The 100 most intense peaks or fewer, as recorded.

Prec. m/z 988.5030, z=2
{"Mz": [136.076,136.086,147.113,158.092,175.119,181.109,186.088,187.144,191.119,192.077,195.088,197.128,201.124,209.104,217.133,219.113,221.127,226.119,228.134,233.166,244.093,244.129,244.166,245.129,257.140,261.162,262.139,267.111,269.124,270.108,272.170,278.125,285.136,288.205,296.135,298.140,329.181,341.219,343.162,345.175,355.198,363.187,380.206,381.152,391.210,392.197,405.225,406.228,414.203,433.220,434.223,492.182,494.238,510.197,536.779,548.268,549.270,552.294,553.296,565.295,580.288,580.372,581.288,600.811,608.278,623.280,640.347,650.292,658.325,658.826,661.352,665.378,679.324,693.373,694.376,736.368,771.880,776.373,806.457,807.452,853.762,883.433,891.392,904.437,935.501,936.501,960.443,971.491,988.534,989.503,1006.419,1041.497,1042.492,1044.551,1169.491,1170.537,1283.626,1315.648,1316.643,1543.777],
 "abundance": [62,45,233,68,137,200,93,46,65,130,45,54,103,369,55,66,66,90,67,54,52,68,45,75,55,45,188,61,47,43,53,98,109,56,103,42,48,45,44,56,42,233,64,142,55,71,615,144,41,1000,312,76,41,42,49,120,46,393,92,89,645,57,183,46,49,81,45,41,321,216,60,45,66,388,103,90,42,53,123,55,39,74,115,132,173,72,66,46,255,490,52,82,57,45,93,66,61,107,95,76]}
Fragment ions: 147.113 -> y(1); 262.139 -> y(2); 363.187 -> y(3); 548.268 -> y(5); 661.352 -> y(6); 776.373 -> y(7); 904.437 -> y(9); 1041.497 -> y(10); 1170.537 -> y(11); 1283.626 -> y(12); 1543.777 -> y(14); 433.220 -> b(4); 580.288 -> b(5); 693.373 -> b(6); 806.457 -> b(7); 935.501 -> b(8); 536.779 -> b(9) 2+; 565.295 -> b(10) 2+; 600.811 -> b(11) 2+; 1315.648 -> b(12); 658.325 -> b(12) 2+; 244.129 -> y(2)-H2O; 345.175 -> y(3)-H2O; 197.128 -> a(2); 405.225 -> a(4); 552.294 -> a(5); 665.378 -> a(6); 158.092 -> internal NA-CO; 181.109 -> internal AH-CO; 186.088 -> internal NA; 195.088 -> internal HG; 209.104 -> internal AH; 228.134 -> internal IN; 233.166 -> internal FL-CO; 244.093 -> internal GAD; 257.140 -> internal HF-CO; 261.162 -> internal FL; 267.111 -> internal EH; 285.136 -> internal HF; 343.162 -> internal DIN; 381.152 -> internal HGAD; 406.228 -> a(4) isotope; 434.223 -> b(4) isotope; 549.270 -> y(5) isotope; 553.296 -> a(5) isotope; 581.288 -> b(5) isotope; 658.826 -> b(12) 2+ isotope; 694.376 -> b(6) isotope; 936.501 -> b(8) isotope; 1042.492 -> y(10) isotope; 1316.643 -> b(12) isotope
Top candidate: [Gln->pyro-Glu]-QIAHFLLEHGADINATDK
Estimated confidence: 99%
Formula: C88H134N24O28; Calculated mass: 1974.9799 Da; Bonds covered: 13 of 17; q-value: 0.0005; Source protein: Flagellar associated protein (CHLRE_14g614850v5, A0A2K3CXH6); Residues: 119-136; Taxon: Chlamydomonas reinhardtii

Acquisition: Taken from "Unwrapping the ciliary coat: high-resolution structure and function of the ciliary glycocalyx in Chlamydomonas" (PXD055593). This sample is of Chlamydomonas reinhardtii origin. Recorded for this sample: strain: M32; genotype: wild type; material: isolated cilia. Enzyme used for proteolysis: trypsin. Acquired on Q Exactive HF with HCD.